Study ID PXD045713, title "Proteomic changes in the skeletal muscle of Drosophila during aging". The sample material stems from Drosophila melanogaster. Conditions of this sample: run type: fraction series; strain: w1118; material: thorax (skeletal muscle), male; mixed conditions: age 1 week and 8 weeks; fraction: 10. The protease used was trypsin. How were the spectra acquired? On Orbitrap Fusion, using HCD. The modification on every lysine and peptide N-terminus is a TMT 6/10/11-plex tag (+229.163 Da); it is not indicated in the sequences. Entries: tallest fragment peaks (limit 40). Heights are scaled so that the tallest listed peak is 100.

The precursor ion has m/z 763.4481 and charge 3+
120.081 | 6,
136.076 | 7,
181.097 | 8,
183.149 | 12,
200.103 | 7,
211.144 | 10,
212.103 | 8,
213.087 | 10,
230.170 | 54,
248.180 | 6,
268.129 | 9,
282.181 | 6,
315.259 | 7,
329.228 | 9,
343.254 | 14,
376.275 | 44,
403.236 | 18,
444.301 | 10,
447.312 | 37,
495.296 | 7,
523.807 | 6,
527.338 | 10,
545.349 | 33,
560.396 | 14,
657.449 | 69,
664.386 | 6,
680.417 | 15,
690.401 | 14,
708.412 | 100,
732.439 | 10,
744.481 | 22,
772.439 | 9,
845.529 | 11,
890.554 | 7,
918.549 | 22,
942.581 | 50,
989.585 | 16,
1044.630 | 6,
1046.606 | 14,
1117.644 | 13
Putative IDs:
1. LTTYPLAGAQTPTSPLAK [firm]
Mods: only the fixed ones; Formula: C99[13C]8H176N22[15N]2O30; Precursor mass error: +1.4 ppm; Cleavages seen: 15 of 17; Order not fixed by the main ion series: P5-L6, Q10-T11
Ions assigned: 376.275 (y1); 447.312 (y2); 560.396 (y3); 657.449 (y4); 329.228 (y4 2+); 744.481 (y5); 845.529 (y6); 942.581 (y7); 343.254 (b1); 444.301 (b2); 545.349 (b3); 708.412 (b4); 918.549 (b6); 989.585 (b7); 1046.606 (b8); 1117.644 (b9); 527.338 (b3-H2O); 690.401 (b4-H2O); 315.259 (a1); 680.417 (a4); 890.554 (a6); 183.149 (internal PL-CO); 200.103 (internal AQ); 211.144 (internal PL); 282.181 (internal PLA); 136.076 (Imm-Y); 230.170 (whole tag)